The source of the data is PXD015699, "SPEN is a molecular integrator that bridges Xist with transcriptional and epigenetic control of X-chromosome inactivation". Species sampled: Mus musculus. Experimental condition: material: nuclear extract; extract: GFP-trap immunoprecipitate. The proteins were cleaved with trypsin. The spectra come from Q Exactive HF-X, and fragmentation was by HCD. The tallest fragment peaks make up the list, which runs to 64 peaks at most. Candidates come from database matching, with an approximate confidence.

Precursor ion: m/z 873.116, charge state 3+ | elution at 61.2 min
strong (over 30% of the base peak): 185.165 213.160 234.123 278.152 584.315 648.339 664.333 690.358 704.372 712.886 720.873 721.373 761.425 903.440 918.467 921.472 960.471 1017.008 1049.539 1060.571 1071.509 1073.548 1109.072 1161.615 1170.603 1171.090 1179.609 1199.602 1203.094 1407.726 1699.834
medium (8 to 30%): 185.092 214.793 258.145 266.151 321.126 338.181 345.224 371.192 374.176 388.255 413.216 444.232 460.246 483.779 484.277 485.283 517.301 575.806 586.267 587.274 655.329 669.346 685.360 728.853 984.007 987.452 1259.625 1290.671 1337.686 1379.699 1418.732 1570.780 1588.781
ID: VIETNRENDKQETWLLMELQK (prob. 0.99)
Formula: C113H185N31O38S | Calculated monoisotopic mass: 2616.3218 Da | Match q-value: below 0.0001 | Taxon: Mus musculus | Order not shown by the fragments: E3-D9, W14-L15, L19-K21
Labelled peaks: a2 at 185.165; b2 at 213.160; y2-NH3 at 258.145; ELQ internal at 371.192; LME internal at 374.176; y3 at 388.255; y4 at 517.301; y5 at 648.339; b11-H2O(2+) at 655.329; b11(2+) at 664.333; b12(2+) at 728.853; y6 at 761.425; y8 at 1060.571; b9 at 1071.509; b10 at 1199.602; y19(2+) at 1203.094; y20(2+) at 1259.625; y10 at 1290.671; y11 at 1418.732